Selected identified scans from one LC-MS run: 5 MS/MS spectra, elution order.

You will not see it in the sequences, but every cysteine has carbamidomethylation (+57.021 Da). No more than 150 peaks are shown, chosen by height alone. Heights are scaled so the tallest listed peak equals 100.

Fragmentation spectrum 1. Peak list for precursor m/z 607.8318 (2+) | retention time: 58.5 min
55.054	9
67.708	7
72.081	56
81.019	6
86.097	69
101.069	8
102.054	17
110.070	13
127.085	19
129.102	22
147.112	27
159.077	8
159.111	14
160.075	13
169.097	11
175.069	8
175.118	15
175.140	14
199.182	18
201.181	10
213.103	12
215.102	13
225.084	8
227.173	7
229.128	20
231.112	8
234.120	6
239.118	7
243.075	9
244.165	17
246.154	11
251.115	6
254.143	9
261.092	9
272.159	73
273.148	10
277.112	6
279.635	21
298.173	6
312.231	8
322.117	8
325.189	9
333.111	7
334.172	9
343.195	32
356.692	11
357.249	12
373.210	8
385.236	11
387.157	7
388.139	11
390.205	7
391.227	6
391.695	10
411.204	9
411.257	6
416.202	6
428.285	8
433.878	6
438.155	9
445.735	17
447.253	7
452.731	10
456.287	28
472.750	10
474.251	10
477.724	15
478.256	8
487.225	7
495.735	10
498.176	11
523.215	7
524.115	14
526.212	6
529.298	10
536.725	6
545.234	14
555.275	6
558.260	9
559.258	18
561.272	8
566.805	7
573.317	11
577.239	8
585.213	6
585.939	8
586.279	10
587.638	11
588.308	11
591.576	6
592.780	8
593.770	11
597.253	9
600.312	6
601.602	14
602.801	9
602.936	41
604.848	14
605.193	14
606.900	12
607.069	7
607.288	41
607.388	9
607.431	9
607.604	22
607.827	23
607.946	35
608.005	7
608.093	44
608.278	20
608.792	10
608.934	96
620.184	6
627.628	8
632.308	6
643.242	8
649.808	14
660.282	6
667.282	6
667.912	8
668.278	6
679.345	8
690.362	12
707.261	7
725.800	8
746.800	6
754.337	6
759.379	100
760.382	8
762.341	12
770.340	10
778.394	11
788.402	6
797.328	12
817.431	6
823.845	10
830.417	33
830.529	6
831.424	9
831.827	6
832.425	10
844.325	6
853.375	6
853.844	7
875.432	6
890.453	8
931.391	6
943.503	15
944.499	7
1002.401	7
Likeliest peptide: TGLIAPGEMVAR, probability 99%
Fragment assignments:
V immonium	72.08
L/I immonium	86.10
E immonium	102.05
b2	159.08
y1	175.12
y2-NH3	229.13
a3	244.17
y2	246.15
b3	272.16
a4	357.25
b4	385.24
a5	428.29
b5	456.29
p++	607.83
y7	759.38
y7 iso1	760.38
y8	830.42
y8 iso1	831.42
y8 iso2	832.43
y9	943.50
y9 iso1	944.50

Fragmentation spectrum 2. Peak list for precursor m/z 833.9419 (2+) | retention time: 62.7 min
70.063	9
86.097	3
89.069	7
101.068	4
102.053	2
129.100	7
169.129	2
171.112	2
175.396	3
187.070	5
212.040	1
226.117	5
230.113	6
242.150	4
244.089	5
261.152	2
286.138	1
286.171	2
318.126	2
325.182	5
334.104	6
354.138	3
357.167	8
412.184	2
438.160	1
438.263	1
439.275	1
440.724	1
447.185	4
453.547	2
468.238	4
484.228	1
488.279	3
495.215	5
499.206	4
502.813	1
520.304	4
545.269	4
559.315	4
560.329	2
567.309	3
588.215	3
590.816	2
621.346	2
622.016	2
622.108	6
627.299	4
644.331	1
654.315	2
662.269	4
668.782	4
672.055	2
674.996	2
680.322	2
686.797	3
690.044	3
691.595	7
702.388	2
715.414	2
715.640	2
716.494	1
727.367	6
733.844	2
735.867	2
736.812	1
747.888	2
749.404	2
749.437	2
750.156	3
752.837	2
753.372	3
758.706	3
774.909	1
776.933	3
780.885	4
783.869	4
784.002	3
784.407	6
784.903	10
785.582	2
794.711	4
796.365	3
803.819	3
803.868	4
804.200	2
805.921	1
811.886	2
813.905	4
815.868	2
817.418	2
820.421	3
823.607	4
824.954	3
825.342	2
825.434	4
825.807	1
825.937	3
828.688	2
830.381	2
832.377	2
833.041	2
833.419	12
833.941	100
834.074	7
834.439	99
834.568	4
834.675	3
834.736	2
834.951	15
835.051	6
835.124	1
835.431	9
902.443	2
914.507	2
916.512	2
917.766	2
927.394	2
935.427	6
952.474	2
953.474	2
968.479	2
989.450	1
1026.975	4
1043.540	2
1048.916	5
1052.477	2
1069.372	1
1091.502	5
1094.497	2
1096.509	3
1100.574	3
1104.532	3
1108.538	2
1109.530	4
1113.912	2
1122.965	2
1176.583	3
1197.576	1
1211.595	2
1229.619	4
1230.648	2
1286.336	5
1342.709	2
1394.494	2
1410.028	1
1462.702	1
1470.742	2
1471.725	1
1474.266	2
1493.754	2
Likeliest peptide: VPQLEGEAQGVAALER, probability 99%
Fragment assignments:
P immonium	70.06
L/I immonium	86.10
E immonium	102.05
a2	169.13
b3	325.18
b4	438.26
y4	488.28
y5	559.32
b5	567.31
y7	715.41
y14-NH3++	727.37
y14++	735.87
b7	753.37
y15++	784.41
y15++ iso1	784.90
p-NH3++	825.43
p-NH3++ iso1	825.94
y9	914.51
b9-NH3	935.43
b9	952.47
b9 iso1	953.47
y10	1043.54
y11	1100.57
b11	1108.54
y12-H2O	1211.60
y12	1229.62
y13	1342.71
y14	1470.74

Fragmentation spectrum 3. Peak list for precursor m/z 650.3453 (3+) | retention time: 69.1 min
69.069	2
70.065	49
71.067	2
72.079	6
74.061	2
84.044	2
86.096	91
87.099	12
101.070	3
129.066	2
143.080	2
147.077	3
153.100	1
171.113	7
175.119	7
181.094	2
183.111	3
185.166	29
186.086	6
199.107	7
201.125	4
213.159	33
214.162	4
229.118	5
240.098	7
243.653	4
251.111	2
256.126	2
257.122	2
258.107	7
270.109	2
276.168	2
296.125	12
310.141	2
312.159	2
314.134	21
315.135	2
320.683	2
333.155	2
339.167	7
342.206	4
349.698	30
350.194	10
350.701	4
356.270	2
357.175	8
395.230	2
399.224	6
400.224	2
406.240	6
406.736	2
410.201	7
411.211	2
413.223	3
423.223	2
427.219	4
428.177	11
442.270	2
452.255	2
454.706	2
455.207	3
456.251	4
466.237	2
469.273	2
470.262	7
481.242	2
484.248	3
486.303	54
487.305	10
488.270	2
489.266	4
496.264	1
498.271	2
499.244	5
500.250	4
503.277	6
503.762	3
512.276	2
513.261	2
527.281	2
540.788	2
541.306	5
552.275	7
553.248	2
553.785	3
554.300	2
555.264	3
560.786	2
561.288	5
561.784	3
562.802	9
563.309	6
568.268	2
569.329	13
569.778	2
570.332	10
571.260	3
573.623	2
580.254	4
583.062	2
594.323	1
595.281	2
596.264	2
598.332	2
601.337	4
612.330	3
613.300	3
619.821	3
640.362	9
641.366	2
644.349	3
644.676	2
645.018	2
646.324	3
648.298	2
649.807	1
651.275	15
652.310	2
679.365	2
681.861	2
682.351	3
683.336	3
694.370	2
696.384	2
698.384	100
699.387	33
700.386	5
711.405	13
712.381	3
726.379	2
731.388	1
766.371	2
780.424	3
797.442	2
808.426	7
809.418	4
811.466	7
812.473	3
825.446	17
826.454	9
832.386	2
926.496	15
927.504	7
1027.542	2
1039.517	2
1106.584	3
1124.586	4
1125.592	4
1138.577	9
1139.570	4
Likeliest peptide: IVEQVAANPTDIPDPITR, probability 90%
Fragment assignments:
P immonium	70.07
P immonium iso1	71.07
V immonium	72.08
T immonium	74.06
E-H2O immonium	84.04
L/I immonium	86.10
L/I immonium iso1	87.10
Q immonium	101.07
int. AA	143.08
int. VA	171.11
y1	175.12
a2	185.17
int. AN	186.09
int. PT	199.11
int. VE-CO	201.13
b2	213.16
b2 iso1	214.16
int. VE	229.12
int. EQ-H2O	240.10
y4++	243.65
int. EQ	258.11
y2	276.17
int. PTD-H2O	296.13
int. PDP	310.14
int. PTD	314.13
int. PTD iso1	315.14
int. VEQ-H2O	339.17
b3	342.21
y6++	349.70
int. VEQ	357.18
y7++	406.24
int. IPDP	423.22
int. PTDI	427.22
int. NPTD	428.18
a4	442.27
b4-H2O	452.26
y4-NH3	469.27
b4	470.26
y4	486.30
y4 iso1	487.31
y10++	562.80
y10++ iso1	563.31
b5	569.33
b5 iso1	570.33
y5	601.34
y11++	619.82
b6	640.36
b6 iso1	641.37
p-H2O+++	644.35
y13-H2O++	681.86
y13-NH3++	682.35
b7-NH3	694.37
y6	698.38
y6 iso1	699.39
y6 iso2	700.39
b7	711.41
y14-H2O++	731.39
b8-NH3	808.43
y7	811.47
y7 iso1	812.47
b8	825.45
b8 iso1	826.45
y8	926.50
y8 iso1	927.50
y9	1027.54
y10-H2O	1106.58
y10	1124.59
y10 iso1	1125.59
b11	1138.58

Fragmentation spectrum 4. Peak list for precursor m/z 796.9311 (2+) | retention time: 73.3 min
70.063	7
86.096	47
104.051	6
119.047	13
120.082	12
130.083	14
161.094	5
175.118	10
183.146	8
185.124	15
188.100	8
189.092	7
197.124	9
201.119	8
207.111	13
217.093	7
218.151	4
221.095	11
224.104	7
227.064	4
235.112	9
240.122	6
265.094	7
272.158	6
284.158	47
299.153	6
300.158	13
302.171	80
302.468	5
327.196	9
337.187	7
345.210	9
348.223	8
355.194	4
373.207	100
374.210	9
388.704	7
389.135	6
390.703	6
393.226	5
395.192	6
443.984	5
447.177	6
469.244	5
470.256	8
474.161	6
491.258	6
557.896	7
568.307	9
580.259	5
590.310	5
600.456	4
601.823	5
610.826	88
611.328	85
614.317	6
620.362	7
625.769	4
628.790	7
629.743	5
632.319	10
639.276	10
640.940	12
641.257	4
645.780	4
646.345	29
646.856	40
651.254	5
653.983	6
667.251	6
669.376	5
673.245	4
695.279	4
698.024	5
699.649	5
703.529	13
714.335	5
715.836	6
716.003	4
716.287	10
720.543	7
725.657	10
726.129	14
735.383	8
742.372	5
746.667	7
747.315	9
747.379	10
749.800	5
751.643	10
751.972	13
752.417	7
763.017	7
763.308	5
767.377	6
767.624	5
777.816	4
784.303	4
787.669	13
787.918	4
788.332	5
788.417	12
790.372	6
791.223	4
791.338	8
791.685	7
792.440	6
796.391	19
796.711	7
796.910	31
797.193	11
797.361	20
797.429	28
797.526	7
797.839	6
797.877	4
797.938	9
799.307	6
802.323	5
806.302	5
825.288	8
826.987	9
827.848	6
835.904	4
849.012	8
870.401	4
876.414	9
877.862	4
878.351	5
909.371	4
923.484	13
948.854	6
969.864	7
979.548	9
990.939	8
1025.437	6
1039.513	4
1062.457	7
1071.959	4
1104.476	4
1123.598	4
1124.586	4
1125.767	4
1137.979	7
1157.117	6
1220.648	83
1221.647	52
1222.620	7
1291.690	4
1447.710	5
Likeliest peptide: TSLAPGSQVVTEYLK, probability 90%
Fragment assignments:
P immonium	70.06
L/I immonium	86.10
a2	161.09
int. SLA	272.16
b3-H2O	284.16
b3	302.17
a4	345.21
b4-H2O	355.19
b4	373.21
b4 iso1	374.21
b5	470.26
int. PGSQVV	568.31
y11-H2O++	601.82
y11++	610.83
y11++ iso1	611.33
b7	614.32
y12++	646.35
y6-NH3	735.38
b8	742.37
y6	752.42
p-H2O++	787.92
p-NH3++	788.42
b10-NH3	923.48
y8	979.55
y10	1123.60
y11	1220.65
y11 iso1	1221.65
y12	1291.69

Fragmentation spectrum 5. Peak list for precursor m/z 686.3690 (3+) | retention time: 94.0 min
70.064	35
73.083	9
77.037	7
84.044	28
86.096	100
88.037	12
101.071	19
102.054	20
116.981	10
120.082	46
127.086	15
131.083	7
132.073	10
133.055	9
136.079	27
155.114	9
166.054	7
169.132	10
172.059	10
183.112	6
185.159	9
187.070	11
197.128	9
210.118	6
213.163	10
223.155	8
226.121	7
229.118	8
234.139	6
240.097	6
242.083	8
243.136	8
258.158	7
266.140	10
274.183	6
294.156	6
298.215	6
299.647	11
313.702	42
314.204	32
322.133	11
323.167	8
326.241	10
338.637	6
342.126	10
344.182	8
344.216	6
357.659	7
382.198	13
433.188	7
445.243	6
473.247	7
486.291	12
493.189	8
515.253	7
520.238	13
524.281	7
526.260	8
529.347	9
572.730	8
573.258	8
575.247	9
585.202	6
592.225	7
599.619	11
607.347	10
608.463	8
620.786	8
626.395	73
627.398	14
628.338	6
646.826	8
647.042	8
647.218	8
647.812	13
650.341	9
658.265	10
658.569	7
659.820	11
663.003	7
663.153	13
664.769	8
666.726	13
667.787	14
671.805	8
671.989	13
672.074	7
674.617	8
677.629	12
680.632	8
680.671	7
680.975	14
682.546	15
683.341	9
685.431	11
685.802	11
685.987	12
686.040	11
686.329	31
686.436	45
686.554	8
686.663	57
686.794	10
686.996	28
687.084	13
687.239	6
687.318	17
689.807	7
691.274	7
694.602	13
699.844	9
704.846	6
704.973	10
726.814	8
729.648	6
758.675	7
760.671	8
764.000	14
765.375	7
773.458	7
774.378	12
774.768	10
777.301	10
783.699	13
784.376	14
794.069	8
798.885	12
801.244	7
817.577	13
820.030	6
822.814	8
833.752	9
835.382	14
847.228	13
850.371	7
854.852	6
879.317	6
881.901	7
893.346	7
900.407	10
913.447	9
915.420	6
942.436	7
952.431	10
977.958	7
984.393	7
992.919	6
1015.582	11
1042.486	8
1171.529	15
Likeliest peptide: VILAEEEEEELFPGVVVR, probability 90%
Fragment assignments:
P immonium	70.06
E-H2O immonium	84.04
L/I immonium	86.10
E immonium	102.05
F immonium	120.08
b2	213.16
y2	274.18
y6++	313.70
y6++ iso1	314.20
b3	326.24
y5	529.35
y6	626.40
y6 iso1	627.40
y11-H2O++	628.34
y7	773.46
b8	913.45
y9	1015.58
b9	1042.49
b10	1171.53

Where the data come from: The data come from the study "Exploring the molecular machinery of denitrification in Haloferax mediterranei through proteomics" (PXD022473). Sample organism: Haloferax mediterranei ATCC 33500. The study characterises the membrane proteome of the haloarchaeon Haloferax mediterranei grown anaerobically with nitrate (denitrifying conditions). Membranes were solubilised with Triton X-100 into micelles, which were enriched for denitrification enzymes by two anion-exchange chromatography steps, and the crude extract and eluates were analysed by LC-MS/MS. Conditions of this sample: strain: R-4 (ATCC 33500); material: membrane fraction (detergent micelles); genotype: wild type; treatment: anaerobic with 50 mM nitrate (denitrifying); time: 6 days anaerobic incubation; medium: 20% salt water with 0.5% yeast extract; extract: Triton X-100 solubilised membrane proteins; method: reversed-phase peptide LC, positive ESI QTOF, Auto MS/MS. enzyme=trypsin. Frag. method: CID.